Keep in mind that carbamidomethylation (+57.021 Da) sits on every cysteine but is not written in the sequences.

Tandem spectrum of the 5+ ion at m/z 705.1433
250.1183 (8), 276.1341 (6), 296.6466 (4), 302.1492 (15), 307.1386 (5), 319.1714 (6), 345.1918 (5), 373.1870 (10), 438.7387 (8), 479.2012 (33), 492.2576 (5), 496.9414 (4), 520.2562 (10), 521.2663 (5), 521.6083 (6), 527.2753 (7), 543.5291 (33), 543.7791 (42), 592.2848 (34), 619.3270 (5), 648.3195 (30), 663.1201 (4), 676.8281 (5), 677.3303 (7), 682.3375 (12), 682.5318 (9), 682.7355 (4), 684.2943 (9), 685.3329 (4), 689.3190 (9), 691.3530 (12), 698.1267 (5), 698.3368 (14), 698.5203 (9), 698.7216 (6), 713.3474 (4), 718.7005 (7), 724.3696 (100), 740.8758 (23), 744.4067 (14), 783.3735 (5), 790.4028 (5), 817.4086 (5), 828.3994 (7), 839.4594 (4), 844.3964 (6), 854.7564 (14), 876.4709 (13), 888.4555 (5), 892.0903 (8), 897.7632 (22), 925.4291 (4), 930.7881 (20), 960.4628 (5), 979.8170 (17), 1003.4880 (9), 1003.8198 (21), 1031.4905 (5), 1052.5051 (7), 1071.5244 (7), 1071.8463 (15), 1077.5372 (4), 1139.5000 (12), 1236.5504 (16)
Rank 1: NPPGFAFVEFEDPRDAEDAVRGLDGKVICGSR isolated at M+1
Probability correct: 85%
Modified residues: only the fixed ones
Intensity explained: 52%
Bond coverage: 14 of 31
From protein: Serine/arginine-rich splicing factor 7 (SRSF7, Q16629)
Protein positions: 45-76
Order not shown by the fragments: N1-P3, F10-D12, P13-D18, A19-D24, G25-K26, G30-R32
Labelled peaks: 724.3696 is y20(3+), 592.2848 is y5, 479.2012 is y4, 897.7632 is y24(3+), 1003.8198 is y27(3+) 13C, 930.7881 is y25(3+), 979.8170 is y26(3+), 302.1492 is y3-NH3, 744.4067 is y14(2+), 854.7564 is y23(3+), 876.4709 is y8, 691.3530 is y6, 520.2562 is int(PGFAF), 373.1870 is int(VIC), 1003.4880 is y27(3+), 684.2943 is int(PRDAED), 438.7387 is y8(2+), 1052.5051 is y28(3+), 1071.5244 is y29(3+), 276.1341 is int(GFA), 319.1714 is y3, 619.3270 is int(PGFAFV), 1077.5372 is y20-NH3(2+), 296.6466 is y5(2+)

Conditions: Material from Homo sapiens was analysed. Sample conditions: clinical group: rheumatoid arthritis; material: CD14+ monocytes; method: LC-MS/MS Q Exactive. Digestion enzyme: trypsin. Precursor fragmentation: HCD.